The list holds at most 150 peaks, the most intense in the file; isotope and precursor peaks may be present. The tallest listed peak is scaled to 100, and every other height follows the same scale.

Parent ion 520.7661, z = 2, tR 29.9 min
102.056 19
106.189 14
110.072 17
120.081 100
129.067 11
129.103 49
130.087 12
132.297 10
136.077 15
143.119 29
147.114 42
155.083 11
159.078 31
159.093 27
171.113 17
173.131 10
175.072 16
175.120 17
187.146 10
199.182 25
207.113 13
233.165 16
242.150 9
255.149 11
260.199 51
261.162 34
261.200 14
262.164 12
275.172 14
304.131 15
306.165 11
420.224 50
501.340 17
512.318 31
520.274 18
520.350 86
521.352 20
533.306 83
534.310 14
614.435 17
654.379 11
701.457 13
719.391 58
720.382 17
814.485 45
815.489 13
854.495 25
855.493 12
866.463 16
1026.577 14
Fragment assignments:
mz,ion
120.081,Imm-F
533.306,y5+
719.391,y6+
420.224,y4+
159.093,Imm-W
175.120,y1+
175.072,b2+
866.463,y7+
304.131,b3-H2O+
534.310,y5+ isotope
Best hit: SSFWLSASR
Confidence: 99%
Could also be: nothing close
Molecular formula: C47H69N13O14
Backbone bonds with an ion: 5 of 8
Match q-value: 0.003
Protein match: Arginine/ornithine antiporter ArcD (C3Y92_00985, A0A4P6HLD1)
Order not fixed by the main ion series: S6-S8

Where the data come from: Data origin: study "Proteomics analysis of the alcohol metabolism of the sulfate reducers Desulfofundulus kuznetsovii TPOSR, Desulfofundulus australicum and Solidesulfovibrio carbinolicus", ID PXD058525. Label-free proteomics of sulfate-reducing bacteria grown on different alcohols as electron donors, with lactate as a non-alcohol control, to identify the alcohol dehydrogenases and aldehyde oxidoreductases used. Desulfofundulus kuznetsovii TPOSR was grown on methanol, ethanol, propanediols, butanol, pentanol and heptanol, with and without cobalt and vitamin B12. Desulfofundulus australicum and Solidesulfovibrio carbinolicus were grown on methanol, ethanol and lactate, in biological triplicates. Recorded for this sample: material: cells; genotype: wild type; treatment: electron donor: methanol; dose: 20 mM; medium: sulfate basal medium with cobalt and vitamin B12; time: mid-exponential phase. Protease: trypsin. Recorded with HCD fragmentation (instrument: Orbitrap Exploris 480).